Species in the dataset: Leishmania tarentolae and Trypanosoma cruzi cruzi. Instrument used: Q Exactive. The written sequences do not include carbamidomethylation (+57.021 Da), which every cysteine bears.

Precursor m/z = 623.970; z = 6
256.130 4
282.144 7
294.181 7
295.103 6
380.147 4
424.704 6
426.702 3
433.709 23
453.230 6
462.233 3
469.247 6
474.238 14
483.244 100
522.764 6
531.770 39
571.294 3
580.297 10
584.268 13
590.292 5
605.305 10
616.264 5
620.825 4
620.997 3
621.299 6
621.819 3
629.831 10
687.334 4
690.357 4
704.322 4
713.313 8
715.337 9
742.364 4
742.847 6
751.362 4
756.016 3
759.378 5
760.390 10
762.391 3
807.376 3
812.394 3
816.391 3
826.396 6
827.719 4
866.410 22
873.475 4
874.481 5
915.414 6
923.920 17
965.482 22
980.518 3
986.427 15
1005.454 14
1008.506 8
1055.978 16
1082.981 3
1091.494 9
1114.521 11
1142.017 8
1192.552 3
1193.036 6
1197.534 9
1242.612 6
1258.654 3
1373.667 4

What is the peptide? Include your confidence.
LHTAGRDDVPPVPTTATYDTEQMKKCLEMMFR (prob. 0.99)

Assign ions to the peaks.
294.181 int(VPP), 380.147 int(TYD), 424.704 b(8)-H2O++, 433.709 b(8)++, 453.230 y(3), 474.238 b(9)-H2O++, 483.244 b(9)++, 522.764 b(10)-H2O++, 531.770 b(10)++, 571.294 b(11)-H2O++, 580.297 b(11)++, 584.268 y(4), 620.825 b(12)-H2O++, 621.819 y(9)++, 629.831 b(12)++, 687.334 y(10)++, 704.322 y(16)+++, 713.313 y(5), 742.364 y(11)-H2O++, 742.847 y(11)-NH3++, 807.376 y(12)-NH3++, 826.396 y(6), 827.719 y(20)+++, 866.410 b(8), 915.414 y(14)-NH3++, 923.920 y(14)++, 965.482 b(9), 986.427 y(7), 1005.454 y(15)++, 1055.978 y(16)++, 1082.981 y(17)-NH3++, 1091.494 y(17)++, 1114.521 y(8), 1142.017 y(18)++, 1192.552 y(19)++, 1193.036 y(19)++ isotope, 1242.612 y(9), 1258.654 b(12), 1373.667 y(10)

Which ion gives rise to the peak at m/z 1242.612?
At m/z 1242.612: y(9), corresponding to the last 9 residues (KKCLEMMFR), charge 1+.

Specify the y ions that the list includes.
y3, y4, y5, y6, y7, y8, y9, y10, y14, y15, y16, y17, y18, y19 and y20.